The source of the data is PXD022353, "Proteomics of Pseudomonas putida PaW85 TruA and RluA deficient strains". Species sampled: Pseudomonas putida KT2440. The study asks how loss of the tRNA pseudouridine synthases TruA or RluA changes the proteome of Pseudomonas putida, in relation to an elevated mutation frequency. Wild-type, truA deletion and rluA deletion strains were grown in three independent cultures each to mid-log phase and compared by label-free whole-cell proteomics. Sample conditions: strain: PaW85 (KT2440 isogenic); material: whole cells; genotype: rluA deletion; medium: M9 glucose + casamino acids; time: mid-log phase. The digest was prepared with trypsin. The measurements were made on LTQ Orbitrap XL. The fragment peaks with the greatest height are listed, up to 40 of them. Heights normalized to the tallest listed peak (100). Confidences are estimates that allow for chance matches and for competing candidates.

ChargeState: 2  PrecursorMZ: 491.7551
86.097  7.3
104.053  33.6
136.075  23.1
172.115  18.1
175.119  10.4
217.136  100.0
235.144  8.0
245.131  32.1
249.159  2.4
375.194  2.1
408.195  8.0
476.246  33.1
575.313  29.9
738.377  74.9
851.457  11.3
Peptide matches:
1. MLYVTAER (very high)
Mods: none; Elemental formula: C43H71N11O13S; Theoretical neutral mass: 981.4954 Da; Cleavages seen: 6 of 7; Protein match: Tol-Pal system protein TolB (tolB, P0A173); Precursor neutral mass: 981.496 Da
Fragment matches: 175.119 is y1+; 375.194 is y3+; 476.246 is y4+; 575.313 is y5+; 738.377 is y6+; 851.457 is y7+; 245.131 is b2+; 408.195 is b3+; 217.136 is a2+; 86.097 is L/I immonium; 104.053 is M immonium; 136.075 is Y immonium